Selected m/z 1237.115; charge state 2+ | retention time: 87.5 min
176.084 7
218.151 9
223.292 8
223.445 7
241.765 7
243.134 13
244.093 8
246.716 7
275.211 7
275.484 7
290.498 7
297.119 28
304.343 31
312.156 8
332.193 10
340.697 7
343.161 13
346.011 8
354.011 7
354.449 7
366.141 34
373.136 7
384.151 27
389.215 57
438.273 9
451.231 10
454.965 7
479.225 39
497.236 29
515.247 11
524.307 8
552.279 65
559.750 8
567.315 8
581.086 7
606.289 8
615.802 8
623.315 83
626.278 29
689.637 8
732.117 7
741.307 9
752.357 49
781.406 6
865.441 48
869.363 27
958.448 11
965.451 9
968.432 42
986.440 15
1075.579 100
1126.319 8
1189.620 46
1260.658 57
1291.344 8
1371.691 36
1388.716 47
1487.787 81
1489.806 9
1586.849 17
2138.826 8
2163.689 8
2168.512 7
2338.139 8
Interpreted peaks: 218.151 (y2+), 243.134 (int LE), 244.093 (int DQ), 297.119 (b4-H2O+), 332.193 (y3+), 343.161 (int DQV), 373.136 (int EDQ), 384.151 (b5-H2O+), 389.215 (y4+), 438.273 (int NPIL), 497.236 (b6-H2O+), 515.247 (b6+), 524.307 (int PILEA), 552.279 (y5+), 606.289 (y6-NH3+), 623.315 (y6+), 626.278 (b7-H2O+), 741.307 (b8-H2O+), 752.357 (y7+), 865.441 (y8+), 869.363 (b9-H2O+), 958.448 (a10+), 968.432 (b10-H2O+), 986.440 (b10+), 1075.579 (y10+), 1189.620 (y11+), 1260.658 (y12+), 1371.691 (y13-NH3+), 1388.716 (y13+), 1487.787 (y14+), 1586.849 (y15+)
Possible identities:
1. EGAGSLEDQVVQANPILEAYGNAK [0.99]
Elemental formula: C106H169N29O39
Matched intensity: 75%

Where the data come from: Proteolysis: trypsin. Instrument: Q Exactive.